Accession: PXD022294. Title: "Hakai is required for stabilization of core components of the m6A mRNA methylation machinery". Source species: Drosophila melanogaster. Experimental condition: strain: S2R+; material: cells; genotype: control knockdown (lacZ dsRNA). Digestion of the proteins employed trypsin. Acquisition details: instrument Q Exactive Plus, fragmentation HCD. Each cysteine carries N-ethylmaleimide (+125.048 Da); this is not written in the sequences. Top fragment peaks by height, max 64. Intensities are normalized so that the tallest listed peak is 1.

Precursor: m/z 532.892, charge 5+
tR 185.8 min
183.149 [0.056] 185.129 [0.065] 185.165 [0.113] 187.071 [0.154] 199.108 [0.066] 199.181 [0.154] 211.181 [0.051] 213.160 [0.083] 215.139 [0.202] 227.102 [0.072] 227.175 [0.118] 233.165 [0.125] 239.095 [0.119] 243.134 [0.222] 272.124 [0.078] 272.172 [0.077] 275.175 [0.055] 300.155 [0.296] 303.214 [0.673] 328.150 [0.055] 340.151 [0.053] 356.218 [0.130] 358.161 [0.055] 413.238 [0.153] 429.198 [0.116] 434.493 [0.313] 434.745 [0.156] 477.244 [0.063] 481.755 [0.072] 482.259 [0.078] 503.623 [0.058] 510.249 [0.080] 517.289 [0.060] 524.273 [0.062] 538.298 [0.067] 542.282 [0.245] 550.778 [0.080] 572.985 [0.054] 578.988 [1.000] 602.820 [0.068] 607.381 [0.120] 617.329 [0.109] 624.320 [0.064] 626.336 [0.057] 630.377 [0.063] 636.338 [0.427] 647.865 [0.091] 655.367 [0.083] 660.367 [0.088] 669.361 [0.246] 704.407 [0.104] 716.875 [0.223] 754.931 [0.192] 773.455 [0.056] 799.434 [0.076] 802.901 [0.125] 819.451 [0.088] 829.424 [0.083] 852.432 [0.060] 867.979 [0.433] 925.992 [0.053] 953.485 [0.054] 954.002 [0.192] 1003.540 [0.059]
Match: DAILEIVGDPETLHREVIEIDKR
Confidence: 0.99
Intensity explained: 70% | Backbone bonds with an ion: 15 of 22 | Taxon: Drosophila melanogaster | Measured neutral mass: 2659.424 Da | Residues the ladder does not order: D1-A2, H14-V17, E19-D21, K22-R23
Peak labels: 185.129 (int AI), 185.165 (int IV-CO), 187.071 (b2+), 199.108 (int PE-CO), 199.181 (int IL-CO), 213.160 (int IV), 215.139 (int TL), 227.102 (int PE), 227.175 (int IL), 243.134 (int LE), 272.124 (int VGD), 300.155 (b3+), 303.214 (y2+), 328.150 (int PET), 340.151 (int EID-H2O), 356.218 (int ILE), 358.161 (int EID), 413.238 (b4+), 503.623 (y12+++), 524.273 (b5-H2O+), 542.282 (b5+), 578.988 (y14+++), 617.329 (y15+++), 636.338 (y16+++), 647.865 (y10++), 655.367 (b6+), 660.367 (y5+), 669.361 (y17+++), 704.407 (y11++), 754.931 (y12++), 773.455 (y6+), 819.451 (y13++), 867.979 (y14++), 954.002 (y16++), 1003.540 (y17++)